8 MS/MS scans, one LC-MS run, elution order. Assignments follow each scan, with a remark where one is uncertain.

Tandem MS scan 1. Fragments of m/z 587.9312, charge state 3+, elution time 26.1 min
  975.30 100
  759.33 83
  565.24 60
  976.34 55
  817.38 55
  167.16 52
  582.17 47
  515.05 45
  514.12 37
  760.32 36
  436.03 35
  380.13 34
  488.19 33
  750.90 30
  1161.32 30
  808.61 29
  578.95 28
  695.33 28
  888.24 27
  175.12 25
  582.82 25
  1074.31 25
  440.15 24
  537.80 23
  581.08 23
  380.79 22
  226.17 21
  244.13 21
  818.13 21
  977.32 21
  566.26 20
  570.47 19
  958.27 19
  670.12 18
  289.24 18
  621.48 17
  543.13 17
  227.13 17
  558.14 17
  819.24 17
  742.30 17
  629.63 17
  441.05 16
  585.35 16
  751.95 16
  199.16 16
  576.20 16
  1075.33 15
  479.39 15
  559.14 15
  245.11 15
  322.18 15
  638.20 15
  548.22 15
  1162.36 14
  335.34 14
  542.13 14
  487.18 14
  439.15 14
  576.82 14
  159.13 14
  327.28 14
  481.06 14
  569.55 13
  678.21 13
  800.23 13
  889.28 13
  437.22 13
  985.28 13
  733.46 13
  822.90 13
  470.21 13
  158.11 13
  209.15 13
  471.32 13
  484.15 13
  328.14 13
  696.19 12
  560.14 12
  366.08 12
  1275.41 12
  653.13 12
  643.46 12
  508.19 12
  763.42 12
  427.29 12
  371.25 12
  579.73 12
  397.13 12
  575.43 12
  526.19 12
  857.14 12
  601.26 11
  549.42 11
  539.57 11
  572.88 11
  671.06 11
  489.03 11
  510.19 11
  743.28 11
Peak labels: 175.12 -> y1, 244.13 -> b2 or b4++, 322.18 -> y2, 380.13 -> y5++, 436.03 -> y3, 437.22 -> y3 iso1, 487.18 -> b4, 488.19 -> y7++, 537.80 -> y8++, 565.24 -> y4, 566.26 -> y4 iso1, 581.08 -> y9++, 582.17 -> prec-H2O+++, 601.26 -> b5, 638.20 -> y10++, 670.12 -> b6-H2O, 695.33 -> y11++, 759.33 -> y5, 760.32 -> y5 iso1, 817.38 -> y13++, 888.24 -> y6, 889.28 -> y6 iso1, 975.30 -> y7, 976.34 -> y7 iso1, 1074.31 -> y8, 1075.33 -> y8 iso1, 1161.32 -> y9, 1162.36 -> y9 iso1, 1275.41 -> y10
Peptide: KDENNSVSEH[+57.0215]ENFR [leaning]

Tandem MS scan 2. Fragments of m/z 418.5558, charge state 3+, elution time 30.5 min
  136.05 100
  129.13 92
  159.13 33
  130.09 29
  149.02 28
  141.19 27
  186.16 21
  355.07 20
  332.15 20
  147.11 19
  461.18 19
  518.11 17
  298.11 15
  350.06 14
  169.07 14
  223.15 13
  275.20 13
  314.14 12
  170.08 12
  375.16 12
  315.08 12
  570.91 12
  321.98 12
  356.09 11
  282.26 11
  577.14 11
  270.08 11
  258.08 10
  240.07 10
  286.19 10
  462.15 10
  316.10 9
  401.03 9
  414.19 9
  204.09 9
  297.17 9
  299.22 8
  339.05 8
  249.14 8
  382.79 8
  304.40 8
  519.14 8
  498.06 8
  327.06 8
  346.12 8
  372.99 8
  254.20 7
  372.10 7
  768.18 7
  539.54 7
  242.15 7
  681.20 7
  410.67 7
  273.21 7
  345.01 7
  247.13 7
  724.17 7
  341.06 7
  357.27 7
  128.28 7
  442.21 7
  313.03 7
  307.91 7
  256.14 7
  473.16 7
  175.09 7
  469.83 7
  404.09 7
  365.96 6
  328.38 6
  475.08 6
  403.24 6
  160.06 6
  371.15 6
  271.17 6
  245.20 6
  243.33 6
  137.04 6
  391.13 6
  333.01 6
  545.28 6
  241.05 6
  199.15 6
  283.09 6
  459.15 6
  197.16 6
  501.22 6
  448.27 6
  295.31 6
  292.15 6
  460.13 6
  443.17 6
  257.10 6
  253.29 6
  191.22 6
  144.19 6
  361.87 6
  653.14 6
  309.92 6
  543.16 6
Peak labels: 129.13 -> y1-H2O, 136.05 -> immonium Y, 147.11 -> y1, 159.13 -> immonium W, 186.16 -> b3++, 242.15 -> b2, 275.20 -> y2, 371.15 -> b3, 461.18 -> y3, 570.91 -> y8++
Peptide: LKED[+57.0215]SYWKK [doubtful]; or LKEDSYWK[+57.0215]K [doubtful]; or LK[+57.0215]EDSYWKK [doubtful]; or [+57.0215]-LKEDSYWKK [doubtful]

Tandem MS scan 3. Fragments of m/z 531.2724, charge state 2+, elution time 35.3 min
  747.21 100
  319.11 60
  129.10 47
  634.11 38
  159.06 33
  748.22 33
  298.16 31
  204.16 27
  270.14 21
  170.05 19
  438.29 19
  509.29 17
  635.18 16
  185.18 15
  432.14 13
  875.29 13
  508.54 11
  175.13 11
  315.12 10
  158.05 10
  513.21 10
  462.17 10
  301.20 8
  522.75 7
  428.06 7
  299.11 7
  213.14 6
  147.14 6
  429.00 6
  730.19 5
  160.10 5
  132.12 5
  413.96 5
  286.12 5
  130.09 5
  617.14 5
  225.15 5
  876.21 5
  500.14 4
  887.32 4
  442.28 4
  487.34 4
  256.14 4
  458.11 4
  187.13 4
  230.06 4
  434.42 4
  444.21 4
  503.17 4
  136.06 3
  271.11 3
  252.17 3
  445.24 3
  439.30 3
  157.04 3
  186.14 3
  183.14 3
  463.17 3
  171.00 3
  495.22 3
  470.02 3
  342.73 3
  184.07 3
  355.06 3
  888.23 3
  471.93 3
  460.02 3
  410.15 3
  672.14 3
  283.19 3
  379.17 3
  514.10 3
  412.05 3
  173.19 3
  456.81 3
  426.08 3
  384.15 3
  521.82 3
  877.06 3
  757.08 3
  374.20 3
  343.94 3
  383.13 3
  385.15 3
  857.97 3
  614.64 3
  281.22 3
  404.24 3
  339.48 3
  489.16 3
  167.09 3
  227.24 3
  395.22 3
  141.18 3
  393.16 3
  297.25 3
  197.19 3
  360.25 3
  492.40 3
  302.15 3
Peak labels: 158.05 -> y1-NH3, 175.13 -> y1, 298.16 -> b2-NH3, 315.12 -> b2, 410.15 -> b3-H2O, 428.06 -> b3, 438.29 -> y7++, 462.17 -> y4, 463.17 -> y4 iso1, 634.11 -> y5, 635.18 -> y5 iso1, 747.21 -> y6, 748.22 -> y6 iso1, 875.29 -> y7, 876.21 -> y7 iso1, 887.32 -> b7, 888.23 -> b7 iso1
Peptide: WKID[+57.0215]GTER [tentative]; or WKIDGTE[+57.0215]R [doubtful]

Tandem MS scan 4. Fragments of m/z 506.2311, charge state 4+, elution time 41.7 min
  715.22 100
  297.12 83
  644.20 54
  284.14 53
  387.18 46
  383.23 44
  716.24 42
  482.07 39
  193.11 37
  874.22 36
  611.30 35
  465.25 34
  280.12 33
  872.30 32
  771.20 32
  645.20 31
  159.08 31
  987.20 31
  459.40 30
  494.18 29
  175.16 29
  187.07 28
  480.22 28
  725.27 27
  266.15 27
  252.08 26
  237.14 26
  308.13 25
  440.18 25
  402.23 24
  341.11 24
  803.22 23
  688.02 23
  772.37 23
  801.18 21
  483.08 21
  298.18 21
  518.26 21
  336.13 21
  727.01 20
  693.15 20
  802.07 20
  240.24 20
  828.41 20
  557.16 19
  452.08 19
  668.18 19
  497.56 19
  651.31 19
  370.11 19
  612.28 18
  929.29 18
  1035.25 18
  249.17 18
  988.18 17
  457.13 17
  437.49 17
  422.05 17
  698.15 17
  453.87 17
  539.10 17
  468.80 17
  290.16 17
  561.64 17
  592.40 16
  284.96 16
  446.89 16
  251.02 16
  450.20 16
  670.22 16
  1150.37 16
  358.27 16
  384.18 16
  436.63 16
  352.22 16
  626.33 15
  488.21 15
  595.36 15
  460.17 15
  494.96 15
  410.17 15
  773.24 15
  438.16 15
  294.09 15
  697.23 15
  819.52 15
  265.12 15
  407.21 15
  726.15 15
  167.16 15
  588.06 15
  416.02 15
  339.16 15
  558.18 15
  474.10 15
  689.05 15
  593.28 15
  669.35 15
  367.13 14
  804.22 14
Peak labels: nothing assigned
Peptide: no peptide assigned

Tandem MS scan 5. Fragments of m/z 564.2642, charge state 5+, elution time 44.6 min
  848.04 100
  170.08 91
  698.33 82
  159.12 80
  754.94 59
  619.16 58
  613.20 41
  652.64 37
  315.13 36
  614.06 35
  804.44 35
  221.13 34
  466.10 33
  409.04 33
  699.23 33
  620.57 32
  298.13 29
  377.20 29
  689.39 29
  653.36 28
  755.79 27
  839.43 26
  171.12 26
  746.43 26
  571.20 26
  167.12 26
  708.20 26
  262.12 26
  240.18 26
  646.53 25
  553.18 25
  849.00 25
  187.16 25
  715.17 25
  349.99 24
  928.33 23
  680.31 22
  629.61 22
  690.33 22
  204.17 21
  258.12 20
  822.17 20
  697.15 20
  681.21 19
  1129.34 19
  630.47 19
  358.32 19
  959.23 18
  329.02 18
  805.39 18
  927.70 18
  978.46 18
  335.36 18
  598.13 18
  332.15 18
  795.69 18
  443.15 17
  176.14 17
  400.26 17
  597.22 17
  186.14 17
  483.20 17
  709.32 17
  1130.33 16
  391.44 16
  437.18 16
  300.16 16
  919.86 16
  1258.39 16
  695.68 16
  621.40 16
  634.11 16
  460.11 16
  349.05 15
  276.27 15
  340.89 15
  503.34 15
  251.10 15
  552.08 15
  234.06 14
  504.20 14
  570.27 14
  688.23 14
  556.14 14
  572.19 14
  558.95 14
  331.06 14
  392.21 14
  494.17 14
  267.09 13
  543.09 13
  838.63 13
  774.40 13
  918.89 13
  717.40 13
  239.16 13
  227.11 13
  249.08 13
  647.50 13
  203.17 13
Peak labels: 159.12 -> immonium W, 258.12 -> y2-H2O, 276.27 -> y2, 315.13 -> b2, 377.20 -> y3, 443.15 -> b3, 466.10 -> y11+++, 483.20 -> b4-NH3, 571.20 -> y4, 597.22 -> b5-NH3, 619.16 -> y15+++, 652.64 -> y16+++, 698.33 -> y11++, 708.20 -> y5, 715.17 -> b6, 754.94 -> y12++, 804.44 -> y13++, 822.17 -> y6, 848.04 -> y14++, 959.23 -> y7, 978.46 -> y16++, 1129.34 -> y9, 1130.33 -> y9 iso1, 1258.39 -> y10
Peptide: WQQGNTFTC[+57.0215]SVLHEGLHNHH[+57.0215]TEK [tentative]; or WQQGNTFTC[+57.0215]SVLHEGLHNHHTE[+57.0215]K [doubtful]; or WQQGNTFTC[+57.0215]SVLHEGLHNH[+57.0215]HTEK [doubtful]

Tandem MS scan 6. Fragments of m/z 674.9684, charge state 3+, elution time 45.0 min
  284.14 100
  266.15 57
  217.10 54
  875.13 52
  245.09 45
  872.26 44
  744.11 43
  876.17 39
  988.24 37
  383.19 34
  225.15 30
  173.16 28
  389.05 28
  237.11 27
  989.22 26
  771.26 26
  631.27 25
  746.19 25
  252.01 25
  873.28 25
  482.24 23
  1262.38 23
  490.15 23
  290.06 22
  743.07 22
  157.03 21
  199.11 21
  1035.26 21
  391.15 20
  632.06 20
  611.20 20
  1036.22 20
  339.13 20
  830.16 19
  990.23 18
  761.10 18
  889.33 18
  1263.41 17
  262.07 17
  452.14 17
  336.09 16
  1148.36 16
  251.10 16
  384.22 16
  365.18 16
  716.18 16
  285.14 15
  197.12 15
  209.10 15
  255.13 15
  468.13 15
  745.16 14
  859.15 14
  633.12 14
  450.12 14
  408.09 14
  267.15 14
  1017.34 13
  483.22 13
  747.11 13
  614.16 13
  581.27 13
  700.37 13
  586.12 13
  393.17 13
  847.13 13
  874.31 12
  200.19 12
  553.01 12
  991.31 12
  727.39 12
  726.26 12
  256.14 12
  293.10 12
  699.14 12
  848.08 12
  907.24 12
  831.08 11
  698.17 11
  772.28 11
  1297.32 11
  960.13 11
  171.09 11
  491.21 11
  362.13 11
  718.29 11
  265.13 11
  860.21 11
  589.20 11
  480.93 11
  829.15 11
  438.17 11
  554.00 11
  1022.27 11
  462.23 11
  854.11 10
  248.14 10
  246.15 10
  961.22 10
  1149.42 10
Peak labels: 262.07 -> y2, 746.19 -> y6 or b12++, 872.26 -> b14-H2O++, 875.13 -> y7, 1148.36 -> b9
Peptide: C[+57.0215]NEVQKDC[+57.0215]NELTRNN[+0.9840]K [doubtful]; or C[+57.0215]NEVQKDC[+57.0215]N[+0.9840]ELTRNNK [doubtful]

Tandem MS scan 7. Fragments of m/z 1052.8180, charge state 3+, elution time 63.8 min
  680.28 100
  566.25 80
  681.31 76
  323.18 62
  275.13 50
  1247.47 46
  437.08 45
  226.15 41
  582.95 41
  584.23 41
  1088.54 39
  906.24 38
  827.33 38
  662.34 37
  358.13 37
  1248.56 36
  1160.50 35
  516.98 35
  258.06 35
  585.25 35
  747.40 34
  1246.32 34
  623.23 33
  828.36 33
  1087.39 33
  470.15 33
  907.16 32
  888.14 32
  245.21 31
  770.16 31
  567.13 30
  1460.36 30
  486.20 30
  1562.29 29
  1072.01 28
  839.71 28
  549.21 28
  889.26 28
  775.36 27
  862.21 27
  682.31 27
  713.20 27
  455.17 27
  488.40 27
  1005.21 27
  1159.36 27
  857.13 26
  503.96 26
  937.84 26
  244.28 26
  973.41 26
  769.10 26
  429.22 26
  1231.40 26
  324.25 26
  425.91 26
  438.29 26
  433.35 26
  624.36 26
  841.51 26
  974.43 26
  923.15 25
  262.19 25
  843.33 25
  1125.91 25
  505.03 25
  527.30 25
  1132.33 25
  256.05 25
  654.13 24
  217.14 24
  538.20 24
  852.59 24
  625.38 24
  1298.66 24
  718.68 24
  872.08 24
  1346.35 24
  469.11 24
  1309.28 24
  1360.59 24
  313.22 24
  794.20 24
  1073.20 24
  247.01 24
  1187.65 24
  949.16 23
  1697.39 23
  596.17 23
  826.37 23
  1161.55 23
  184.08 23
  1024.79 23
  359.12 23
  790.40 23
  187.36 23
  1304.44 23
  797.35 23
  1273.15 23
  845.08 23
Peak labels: 244.28 -> y4++, 247.01 -> a2, 262.19 -> y2, 275.13 -> b2, 359.12 -> y3, 470.15 -> y4-NH3, 503.96 -> b5, 584.23 -> y5, 681.31 -> y6, 682.31 -> y6 iso1, 775.36 -> b14-H2O++, 828.36 -> y7, 839.71 -> b15-H2O++, 1088.54 -> y9, 1187.65 -> y10, 1247.47 -> y22++, 1304.44 -> b11-H2O
Peptide: NC[+57.0215]GGDC[+57.0215]KPC[+57.0215]IC[+57.0215]TGSEVSSVFIFPPKPKD [fairly confident]
Monoisotopic mass: 3155.4184 Da
Mass error: +4.3 ppm
Cleavage: one end was not made by the enzyme

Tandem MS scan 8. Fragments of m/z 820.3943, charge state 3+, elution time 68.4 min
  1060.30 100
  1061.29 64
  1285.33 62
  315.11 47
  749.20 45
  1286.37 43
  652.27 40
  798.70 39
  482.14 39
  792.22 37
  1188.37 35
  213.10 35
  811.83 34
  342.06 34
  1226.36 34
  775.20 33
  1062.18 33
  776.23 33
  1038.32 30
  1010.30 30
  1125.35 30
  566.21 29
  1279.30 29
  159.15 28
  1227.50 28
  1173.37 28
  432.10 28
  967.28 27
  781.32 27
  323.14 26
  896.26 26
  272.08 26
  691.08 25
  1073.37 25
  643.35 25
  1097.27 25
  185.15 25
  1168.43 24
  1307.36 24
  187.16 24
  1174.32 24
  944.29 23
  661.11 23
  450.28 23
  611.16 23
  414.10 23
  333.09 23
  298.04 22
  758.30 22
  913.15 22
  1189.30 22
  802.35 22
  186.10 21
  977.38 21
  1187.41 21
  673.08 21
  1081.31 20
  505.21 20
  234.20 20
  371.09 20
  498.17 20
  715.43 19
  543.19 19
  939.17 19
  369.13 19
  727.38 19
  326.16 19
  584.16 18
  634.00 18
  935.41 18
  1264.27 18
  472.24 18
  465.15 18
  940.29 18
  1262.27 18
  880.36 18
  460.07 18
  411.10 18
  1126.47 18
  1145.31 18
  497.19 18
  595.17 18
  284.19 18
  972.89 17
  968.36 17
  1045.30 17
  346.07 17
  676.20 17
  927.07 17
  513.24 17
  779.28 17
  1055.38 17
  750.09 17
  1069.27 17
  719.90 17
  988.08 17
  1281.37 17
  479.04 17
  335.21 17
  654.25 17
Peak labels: 335.21 -> y3, 432.10 -> b4-H2O, 465.15 -> y4-NH3, 482.14 -> y4, 595.17 -> y5, 643.35 -> y11++, 652.27 -> y6, 661.11 -> b6, 749.20 -> b14-H2O++, 758.30 -> b14++ or b7-H2O, 781.32 -> y7, 944.29 -> y8, 1055.38 -> y9-H2O, 1073.37 -> y9, 1188.37 -> y10, 1189.30 -> y10 iso1, 1285.33 -> y11, 1286.37 -> y11 iso1
Peptide: KGYTPNN[+0.9840]LGDIPDEYEGIFTSK [tentative]; or KGYTPN[+0.9840]NLGDIPDEYEGIFTSK [doubtful]; or KGYTPNNLGDIPDEYEGIFTSK via the M+1 peak [doubtful]
From protein: DnaJ protein, putative (PBANKA_1224200, A0A509ANU3)
Species: Plasmodium berghei

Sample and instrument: The sample originates from Plasmodium berghei ANKA. Co-immunoprecipitation from purified gametocytes, on-bead trypsin digestion; nanoLC (Easy nLC1200) ESI-MS/MS on Orbitrap Fusion Lumos, data-dependent acquisition, MS1 at 120000 resolution, 3 s cycle. The sample: strain: ANKA; material: purified gametocytes; extract: co-immunoprecipitation, on-bead trypsin digest. Enzyme: trypsin. The instrument in this experiment was Orbitrap Fusion Lumos. Expect fragment mass errors of up to 0.5 m/z.